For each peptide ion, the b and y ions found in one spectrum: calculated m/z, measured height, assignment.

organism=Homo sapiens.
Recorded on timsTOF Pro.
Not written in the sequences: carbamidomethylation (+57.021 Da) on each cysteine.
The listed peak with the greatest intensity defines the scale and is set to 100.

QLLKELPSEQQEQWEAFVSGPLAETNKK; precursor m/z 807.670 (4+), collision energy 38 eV
411.76 [59] (b7(2+))
450.76 [71] (y8(2+))
479.27 [67] (y9(2+))
490.30 [55] (y4)
522.79 [48] (y10(2+))
572.32 [75] (y11(2+))
583.82 [63] (b10(2+))
612.37 [23] (b5)
619.34 [61] (y5)
645.86 [36] (y12(2+))
647.85 [100] (b11(2+))
681.37 [49] (y13(2+))
690.38 [65] (y6)
712.38 [46] (b12(2+))
725.46 [30] (b6)
745.90 [42] (y14(2+))
803.46 [41] (y7)
838.94 [51] (y15(2+))
900.51 [13] (y8)
902.97 [62] (y16(2+))
909.54 [57] (b8)
957.54 [16] (y9)
967.49 [52] (y17(2+))
1031.52 [28] (y18(2+))
1038.58 [36] (b9)
1044.57 [53] (y10)
1143.64 [6] (y11)
1160.07 [66] (y20(2+))
1164.58 [13] (b20(2+))
1290.71 [15] (y12)
1423.74 [57] (b12)
1490.78 [16] (y14)

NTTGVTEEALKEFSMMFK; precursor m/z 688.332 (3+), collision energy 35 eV
425.22 [52] (y3)
460.21 [67] (y7(2+))
524.25 [67] (y8(2+))
556.26 [44] (y4)
580.80 [68] (y9(2+))
643.29 [49] (y5)
680.84 [53] (y11(2+))
790.36 [29] (y6)
795.88 [56] (y13(2+))
873.93 [100] (y15(2+))
885.41 [37] (b16(2+))
924.45 [45] (y16(2+))
1047.50 [67] (y8)
1160.58 [47] (y9)
1231.62 [37] (y10)

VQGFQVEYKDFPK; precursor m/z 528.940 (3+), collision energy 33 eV
244.17 [92] (y2)
285.16 [75] (b3)
391.23 [53] (y3)
399.21 [68] (y6(2+))
506.26 [77] (y4)
560.28 [44] (b5)
577.30 [79] (y9(2+))
634.36 [24] (y5)
679.34 [100] (y11(2+))
797.42 [39] (y6)
926.46 [34] (y7)
1025.53 [74] (y8)
1153.59 [36] (y9)